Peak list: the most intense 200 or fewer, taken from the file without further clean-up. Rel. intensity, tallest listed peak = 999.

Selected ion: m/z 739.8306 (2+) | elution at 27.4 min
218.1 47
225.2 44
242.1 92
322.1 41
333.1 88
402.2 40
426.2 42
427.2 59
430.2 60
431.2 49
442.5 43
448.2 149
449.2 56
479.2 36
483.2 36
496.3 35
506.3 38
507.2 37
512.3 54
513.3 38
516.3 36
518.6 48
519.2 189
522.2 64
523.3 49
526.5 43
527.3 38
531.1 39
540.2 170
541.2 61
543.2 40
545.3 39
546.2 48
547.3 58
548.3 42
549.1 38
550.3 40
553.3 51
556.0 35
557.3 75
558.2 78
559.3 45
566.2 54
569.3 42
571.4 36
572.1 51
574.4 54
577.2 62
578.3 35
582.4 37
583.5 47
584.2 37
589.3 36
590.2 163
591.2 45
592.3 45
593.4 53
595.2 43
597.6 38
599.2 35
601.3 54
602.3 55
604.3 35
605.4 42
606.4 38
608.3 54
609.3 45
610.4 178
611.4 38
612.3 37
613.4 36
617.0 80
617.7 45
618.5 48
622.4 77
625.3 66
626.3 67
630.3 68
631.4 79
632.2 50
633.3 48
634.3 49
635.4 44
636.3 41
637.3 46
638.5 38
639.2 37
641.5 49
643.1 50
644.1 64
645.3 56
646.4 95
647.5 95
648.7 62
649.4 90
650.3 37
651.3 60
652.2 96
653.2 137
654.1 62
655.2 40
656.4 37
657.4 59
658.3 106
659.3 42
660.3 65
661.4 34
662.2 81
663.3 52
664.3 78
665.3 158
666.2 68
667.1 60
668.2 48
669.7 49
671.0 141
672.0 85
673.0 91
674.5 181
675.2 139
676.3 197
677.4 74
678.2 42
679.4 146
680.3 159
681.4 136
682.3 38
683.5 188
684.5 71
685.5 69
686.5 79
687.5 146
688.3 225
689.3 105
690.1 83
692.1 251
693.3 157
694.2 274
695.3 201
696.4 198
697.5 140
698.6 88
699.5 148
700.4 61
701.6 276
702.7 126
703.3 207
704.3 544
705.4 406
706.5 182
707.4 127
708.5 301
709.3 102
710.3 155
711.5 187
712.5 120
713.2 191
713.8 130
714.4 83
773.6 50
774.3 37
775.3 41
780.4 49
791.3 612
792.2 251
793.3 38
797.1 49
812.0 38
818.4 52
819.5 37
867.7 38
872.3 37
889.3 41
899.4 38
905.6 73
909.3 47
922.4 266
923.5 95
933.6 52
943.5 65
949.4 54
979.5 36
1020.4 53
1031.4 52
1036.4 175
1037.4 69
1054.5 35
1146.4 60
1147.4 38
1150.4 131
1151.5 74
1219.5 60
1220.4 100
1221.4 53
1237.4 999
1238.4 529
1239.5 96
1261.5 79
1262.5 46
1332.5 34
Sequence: IQSNNMSNAADDAK - very high
Calculated mass: 1477.6467 Da
Bonds covered: 13 of 13
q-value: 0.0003
Order not shown by the fragments: none
Ion assignments: 1237.4 -> y12 | 791.3 -> y8 | 704.3 -> y7 | 1238.4 -> y12 M+1 | 922.4 -> y9 | 792.2 -> y8 M+1 | 688.3 -> b6 | 519.2 -> y5 | 683.5 -> y13 2+ | 1036.4 -> y10 | 540.2 -> b5-NH3 | 590.2 -> y6 | 448.2 -> y4 | 1150.4 -> y11 | 689.3 -> b6 M+1 | 923.5 -> y9 M+1 | 242.1 -> b2 | 333.1 -> y3 | 1261.5 -> b12 | 557.3 -> b5 | 1151.5 -> y11 M+1 | 1037.4 -> y10 M+1 | 541.2 -> b5-NH3 M+1 | 1219.5 -> y12-H2O | 430.2 -> y4-H2O | 1146.4 -> b11 | 449.2 -> y4 M+1 | 1031.4 -> b10 | 218.1 -> y2 | 1262.5 -> b12 M+1 | 591.2 -> y6 M+1 | 225.2 -> b2-NH3 | 426.2 -> b4-NH3 | 889.3 -> b8 | 775.3 -> b7 | 1147.4 -> b11 M+1 | 774.3 -> y8-NH3 | 872.3 -> b8-NH3 | 1332.5 -> b13

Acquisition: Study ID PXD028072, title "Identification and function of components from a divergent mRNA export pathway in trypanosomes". Source species: Trypanosoma cruzi Dm28c. Proteolytic enzyme: trypsin. The mass spectrometer used for acquisition was LTQ Orbitrap XL ETD. Expect fragment mass errors of up to 0.5 m/z.